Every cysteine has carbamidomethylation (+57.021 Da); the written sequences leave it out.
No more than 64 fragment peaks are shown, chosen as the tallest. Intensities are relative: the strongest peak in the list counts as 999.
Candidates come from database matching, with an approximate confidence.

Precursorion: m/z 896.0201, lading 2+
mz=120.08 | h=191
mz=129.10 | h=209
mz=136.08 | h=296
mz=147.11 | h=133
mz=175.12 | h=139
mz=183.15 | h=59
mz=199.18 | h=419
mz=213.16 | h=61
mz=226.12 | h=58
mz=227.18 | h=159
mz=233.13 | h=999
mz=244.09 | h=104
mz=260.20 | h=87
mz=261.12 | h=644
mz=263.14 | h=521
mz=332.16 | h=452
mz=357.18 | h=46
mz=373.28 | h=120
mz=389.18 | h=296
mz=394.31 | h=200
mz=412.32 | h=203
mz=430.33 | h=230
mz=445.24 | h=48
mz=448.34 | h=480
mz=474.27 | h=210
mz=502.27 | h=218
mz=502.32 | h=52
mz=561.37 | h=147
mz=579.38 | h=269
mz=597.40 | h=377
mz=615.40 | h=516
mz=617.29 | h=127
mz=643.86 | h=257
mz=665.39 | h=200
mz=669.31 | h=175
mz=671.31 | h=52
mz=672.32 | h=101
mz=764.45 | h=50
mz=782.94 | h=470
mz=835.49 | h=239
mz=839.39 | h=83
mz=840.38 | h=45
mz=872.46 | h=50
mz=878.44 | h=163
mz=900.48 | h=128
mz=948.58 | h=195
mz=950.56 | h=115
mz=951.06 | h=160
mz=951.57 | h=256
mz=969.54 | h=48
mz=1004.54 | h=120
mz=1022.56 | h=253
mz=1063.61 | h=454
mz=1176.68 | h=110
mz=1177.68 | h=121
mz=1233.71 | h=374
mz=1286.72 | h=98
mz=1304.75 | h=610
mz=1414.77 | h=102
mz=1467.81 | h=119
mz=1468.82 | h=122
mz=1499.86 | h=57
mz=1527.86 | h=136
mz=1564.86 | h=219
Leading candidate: IIPYAGIDLAVYELLK
Posterior probability: 99%
Not ruled out: -
PTMs: none
Chemical formula: C87H139N17O23
Intensity explained: 43%
Neutral mass: 1790.026 Da
Order taken from the database: none
Peaks accounted for:
mz=120.08 | h=191 | ion=?
mz=129.10 | h=209 | ion=y1-H2O
mz=136.08 | h=296 | ion=immonium Y
mz=147.11 | h=133 | ion=y1
mz=175.12 | h=139 | ion=?
mz=183.15 | h=59 | ion=?
mz=199.18 | h=419 | ion=a2
mz=213.16 | h=61 | ion=?
mz=226.12 | h=58 | ion=?
mz=227.18 | h=159 | ion=b2
mz=233.13 | h=999 | ion=?
mz=244.09 | h=104 | ion=?
mz=260.20 | h=87 | ion=y2
mz=261.12 | h=644 | ion=?
mz=263.14 | h=521 | ion=?
mz=332.16 | h=452 | ion=internal-PYA
mz=357.18 | h=46 | ion=internal-AGID
mz=373.28 | h=120 | ion=y3
mz=389.18 | h=296 | ion=internal-PYAG
mz=394.31 | h=200 | ion=?
mz=412.32 | h=203 | ion=?
mz=430.33 | h=230 | ion=?
mz=445.24 | h=48 | ion=internal-IPYA
mz=448.34 | h=480 | ion=?
mz=474.27 | h=210 | ion=?
mz=502.27 | h=218 | ion=internal-PYAGI
mz=502.32 | h=52 | ion=y4
mz=561.37 | h=147 | ion=?
mz=579.38 | h=269 | ion=?
mz=597.40 | h=377 | ion=?
mz=615.40 | h=516 | ion=?
mz=617.29 | h=127 | ion=internal-PYAGID
mz=643.86 | h=257 | ion=?
mz=665.39 | h=200 | ion=y5
mz=669.31 | h=175 | ion=?
mz=671.31 | h=52 | ion=?
mz=672.32 | h=101 | ion=?
mz=764.45 | h=50 | ion=y6
mz=782.94 | h=470 | ion=y14(2+)
mz=835.49 | h=239 | ion=y7
mz=839.39 | h=83 | ion=?
mz=840.38 | h=45 | ion=?
mz=872.46 | h=50 | ion=?
mz=878.44 | h=163 | ion=?
mz=900.48 | h=128 | ion=?
mz=948.58 | h=195 | ion=y8
mz=950.56 | h=115 | ion=?
mz=951.06 | h=160 | ion=?
mz=951.57 | h=256 | ion=?
mz=969.54 | h=48 | ion=?
mz=1004.54 | h=120 | ion=?
mz=1022.56 | h=253 | ion=?
mz=1063.61 | h=454 | ion=y9
mz=1176.68 | h=110 | ion=y10
mz=1177.68 | h=121 | ion=y10+i
mz=1233.71 | h=374 | ion=y11
mz=1286.72 | h=98 | ion=?
mz=1304.75 | h=610 | ion=y12
mz=1414.77 | h=102 | ion=?
mz=1467.81 | h=119 | ion=y13
mz=1468.82 | h=122 | ion=y13+i
mz=1499.86 | h=57 | ion=?
mz=1527.86 | h=136 | ion=?
mz=1564.86 | h=219 | ion=y14

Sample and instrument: The material is from Homo sapiens. Ion dissociation was performed by HCD.